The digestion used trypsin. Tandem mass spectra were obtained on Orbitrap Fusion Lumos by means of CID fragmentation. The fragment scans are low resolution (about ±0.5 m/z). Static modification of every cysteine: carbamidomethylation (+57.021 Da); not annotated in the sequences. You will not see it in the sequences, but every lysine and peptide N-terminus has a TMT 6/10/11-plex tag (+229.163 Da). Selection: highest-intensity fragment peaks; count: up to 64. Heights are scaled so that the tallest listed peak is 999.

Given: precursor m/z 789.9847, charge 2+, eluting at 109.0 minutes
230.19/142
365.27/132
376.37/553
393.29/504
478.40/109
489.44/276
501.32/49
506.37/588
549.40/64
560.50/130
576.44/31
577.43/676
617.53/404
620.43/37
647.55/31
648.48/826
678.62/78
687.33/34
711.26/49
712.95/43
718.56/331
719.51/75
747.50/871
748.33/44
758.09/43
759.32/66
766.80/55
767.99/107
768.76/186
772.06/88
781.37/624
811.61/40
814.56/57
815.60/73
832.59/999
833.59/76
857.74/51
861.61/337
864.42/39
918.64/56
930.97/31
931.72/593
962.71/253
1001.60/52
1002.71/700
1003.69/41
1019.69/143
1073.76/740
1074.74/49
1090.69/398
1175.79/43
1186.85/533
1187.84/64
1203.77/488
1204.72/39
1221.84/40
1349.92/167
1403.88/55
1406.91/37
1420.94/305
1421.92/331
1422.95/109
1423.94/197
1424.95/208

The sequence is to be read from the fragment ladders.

With a charge of 2+, the precursor at m/z 789.9847 amounts to 1577.955 Da as a neutral molecule.

Take water plus a proton (19.018) as the start and read the y series from the C-terminus:
y1 376.37: +357.35 = K(+229.16)
y2 489.44: +113.07 = L/I
y3 560.50: +71.06 = A
y4 617.53: +57.03 = G
y5 718.56: +101.03 = T
y6 832.59: +114.03 = N
y7 931.72: +99.13 = V
y8 1002.71: +70.99 = A
y9 1073.76: +71.05 = A
y10 1186.85: +113.09 = L/I
MH+ exceeds the last y ion by 392.11, corresponding to Y with the terminal +229.16

The b-ion series, read from the N-terminus, with a start of 1.007 (one proton):
b1 393.29: +392.28 = Y with the terminal +229.16
b2 506.37: +113.08 = L/I
b3 577.43: +71.06 = A
b4 648.48: +71.05 = A
b5 747.50: +99.02 = V
b6 861.61: +114.11 = N
b7 962.71: +101.10 = T
b8 1019.69: +56.98 = G
b9 1090.69: +71.00 = A
b10 1203.77: +113.08 = L/I
Delta (MH+ - H2O - last b): 357.18 = K(+229.16)

The peptide YLAAVNTGAIK is the match, with a theoretical mass of 1577.955 Da. The steps do not tell L from I, so the letters chosen there are not shown by the ladders.

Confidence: 99%
Ions assigned:
376.37,y(1)
489.44,y(2)
560.50,y(3)
617.53,y(4)
718.56,y(5)
832.59,y(6)
931.72,y(7)
1002.71,y(8)
1073.76,y(9)
1186.85,y(10)
393.29,b(1)
506.37,b(2)
577.43,b(3)
648.48,b(4)
747.50,b(5)
861.61,b(6)
962.71,b(7)
1019.69,b(8)
1090.69,b(9)
1203.77,b(10)
814.56,y(6)-H2O
815.60,y(6)-NH3
1001.60,b(8)-H2O
365.27,a(1)
478.40,a(2)
549.40,a(3)
620.43,a(4)
1175.79,a(10)
781.37,precursor-H2O++
748.33,b(5) M+1
1003.69,y(8) M+1
1074.74,y(9) M+1
1187.84,y(10) M+1
1204.72,b(10) M+1